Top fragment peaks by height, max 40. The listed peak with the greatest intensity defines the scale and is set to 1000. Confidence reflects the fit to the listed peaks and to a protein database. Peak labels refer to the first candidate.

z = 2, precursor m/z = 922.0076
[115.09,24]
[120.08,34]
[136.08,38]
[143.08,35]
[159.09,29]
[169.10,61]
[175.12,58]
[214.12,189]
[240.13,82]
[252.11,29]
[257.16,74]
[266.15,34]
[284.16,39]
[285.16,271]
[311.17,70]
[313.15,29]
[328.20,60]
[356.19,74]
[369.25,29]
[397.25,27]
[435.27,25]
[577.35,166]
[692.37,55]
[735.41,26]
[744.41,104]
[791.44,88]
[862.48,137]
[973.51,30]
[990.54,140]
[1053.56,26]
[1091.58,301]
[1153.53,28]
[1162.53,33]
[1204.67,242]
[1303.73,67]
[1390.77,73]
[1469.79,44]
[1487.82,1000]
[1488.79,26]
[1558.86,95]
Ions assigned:
115.09: a2
120.08: imm. F
143.08: b2
169.10: int AP
175.12: y1
214.12: b3
240.13: int AAP
257.16: a4
266.15: int PSV-18
284.16: int PSV
285.16: b4
311.17: int AAAP
328.20: a5
356.19: b5
397.25: int PSVL
435.27: y3
577.35: y5
692.37: y6
735.41: y14-18^2
744.41: y14^2
791.44: y7
862.48: y8
973.51: y9-17
990.54: y9
1091.58: y10
1204.67: y11
1303.73: y12
1390.77: y13
1487.82: y14
1558.86: y15
Suggested sequence: AAAAAPSVLTQAVDAALFR (0.99)
Molecular formula: C82H135N23O25
Monoisotopic mass: 1841.9999 Da
Explained intensity: 92%
From protein: Non-specific serine/threonine protein kinase (TGME49_268370, S8F440)
Position in protein: 5320-5338
Order not fixed by the main ion series: L17-F18

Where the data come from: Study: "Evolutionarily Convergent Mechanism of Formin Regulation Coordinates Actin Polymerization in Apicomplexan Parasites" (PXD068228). Source species: Toxoplasma gondii ME49. Experimental condition: strain: ME49; extract: in-gel tryptic digest. Proteins were cut into peptides with trypsin. Acquisition was done on Orbitrap Eclipse.